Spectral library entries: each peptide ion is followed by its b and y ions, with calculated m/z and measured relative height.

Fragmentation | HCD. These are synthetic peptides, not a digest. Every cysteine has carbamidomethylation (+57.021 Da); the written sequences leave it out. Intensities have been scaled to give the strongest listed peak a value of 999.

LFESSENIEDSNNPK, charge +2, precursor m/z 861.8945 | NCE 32
147.113 29 y1
244.166 467 y2
261.160 875 b2
358.208 191 y3
390.202 184 b3
472.251 110 y4
477.234 75 b4
559.283 471 y5
564.266 19 b5
674.310 467 y6
693.309 24 b6
803.353 999 y7
807.352 57 b7
916.437 416 y8
920.436 35 b8
1030.480 536 y9
1159.523 280 y10
1246.555 356 y11
1333.587 575 y12
1365.580 21 b12
1462.629 334 y13
1609.698 24 y14

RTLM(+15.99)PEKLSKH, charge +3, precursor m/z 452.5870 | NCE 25
156.077 844 y1
259.641 77 b4++
306.695 26 y5++
371.240 77 b3
419.743 74 y7++
484.288 87 y4
493.279 62 b8++
518.276 140 b4
536.795 61 b9++
600.842 999 b10++
612.383 70 y5
744.371 70 b6
838.478 74 y7
872.466 43 b7
985.550 45 b8
1072.582 24 b9

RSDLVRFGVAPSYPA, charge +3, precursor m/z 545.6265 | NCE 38
187.108 999 y2
244.140 11 b2
350.171 18 y3
359.167 122 b3
364.214 18 b6++
437.748 6 b7++
466.259 23 b8++
472.251 12 b4
515.793 46 b9++
551.312 130 b10++
571.320 14 b5
599.838 42 b11++
643.354 410 b12++
696.370 48 y13++
724.886 115 b13++
1101.616 8 b10
1285.701 10 b12

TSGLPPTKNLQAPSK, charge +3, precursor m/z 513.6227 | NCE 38
147.113 202 y1
189.087 212 b2
234.145 190 y2
246.108 291 b3
331.198 847 y3
359.193 48 b4
402.235 234 y4
443.261 54 y8++
493.785 36 y9++
530.293 56 y5
542.311 437 y10++
590.838 999 y11++
643.377 104 y6
757.420 167 y7
885.515 123 y8
986.563 125 y9
1083.616 241 y10
1180.668 66 y11

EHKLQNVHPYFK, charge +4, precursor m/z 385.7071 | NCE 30
147.113 235 y1
231.124 2 y5+++
267.109 81 b2
277.652 999 y4++
294.181 409 y2
302.161 6 y7+++
329.510 5 b8+++
346.182 39 y5++
361.861 5 b9+++
375.698 4 b6++
395.204 53 b3
395.716 12 y6++
425.233 31 b7++
425.240 31 y10+++
452.737 19 y7++
457.245 443 y3
465.239 33 b11+++
470.926 41 y11+++
493.762 47 b8++
542.288 11 b9++
554.297 342 y4
573.309 24 y9++
636.346 6 b5
637.356 6 y10++
691.356 24 y5
750.389 13 b6
849.458 16 b7
904.468 6 y7

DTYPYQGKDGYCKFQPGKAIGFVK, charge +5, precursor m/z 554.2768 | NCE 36
147.113 999 y1
197.128 38 y3++
217.082 713 b2
246.181 261 y2
282.181 31 y5++
317.700 11 y6++
380.145 14 b3
381.747 41 y7++
393.250 58 y3
410.258 17 y8++
450.271 287 y4
458.784 360 y9++
493.943 37 y13+++
548.297 31 y14+++
563.355 174 y5
567.304 80 y15+++
596.348 54 y11++
605.647 25 y16+++
634.392 215 y6
648.345 54 y17+++
660.395 72 y12++
667.352 172 y18+++
710.038 124 y19+++
740.411 81 y13++
762.487 38 y7
764.393 220 y20+++
796.744 70 y21+++
819.509 61 y8
850.453 65 y15++
907.967 65 y16++
916.561 300 y9
972.014 18 y17++
1000.525 57 y18++

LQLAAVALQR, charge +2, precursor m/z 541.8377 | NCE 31
175.119 50 y1
242.150 729 b2
293.687 2 y5++
303.178 26 y2
329.206 3 y6++
355.234 145 b3
364.724 2 y7++
416.262 48 y3
426.271 42 b4
485.296 3 y9++
487.299 194 y4
497.308 15 b5
586.367 193 y5
596.377 6 b6
657.404 350 y6
667.414 5 b7
728.441 594 y7
841.525 999 y8
969.584 17 y9

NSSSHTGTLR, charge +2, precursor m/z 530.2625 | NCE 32
175.119 264 y1
202.082 482 b2
288.203 77 y2
289.114 37 b3
342.693 367 y6++
386.209 305 y7++
389.251 44 y3
429.725 519 y8++
446.272 540 y4
473.241 684 y9++
547.320 999 y5
614.253 79 b6
684.379 641 y6
771.411 692 y7
858.443 747 y8
885.406 33 b9
945.475 110 y9

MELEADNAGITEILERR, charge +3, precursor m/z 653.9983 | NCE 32
175.119 117 y1
261.090 616 b2
331.220 56 y2
374.174 83 b3
503.217 24 b4
543.817 74 y9++
579.336 87 y10++
636.357 506 y11++
686.431 16 y5
693.870 219 y12++
729.389 677 y13++
793.910 673 y14++
850.452 999 y15++
914.974 222 y16++

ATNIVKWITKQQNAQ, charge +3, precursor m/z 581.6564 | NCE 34
147.076 999 y1
173.092 365 b2
218.114 300 y2
287.135 449 b3
332.156 21 y3
400.219 369 b4
460.215 30 y4
499.287 164 b5
588.274 37 y5
622.841 89 y10++
627.382 34 b6
642.377 67 b11++
672.375 85 y11++
706.406 32 b12++
716.369 150 y6
763.428 88 b13++
785.939 68 y13++
798.946 60 b14++
813.462 235 b7
817.416 214 y7
926.546 112 b8
930.500 109 y8
1027.594 82 b9
1116.580 114 y9
1244.675 47 y10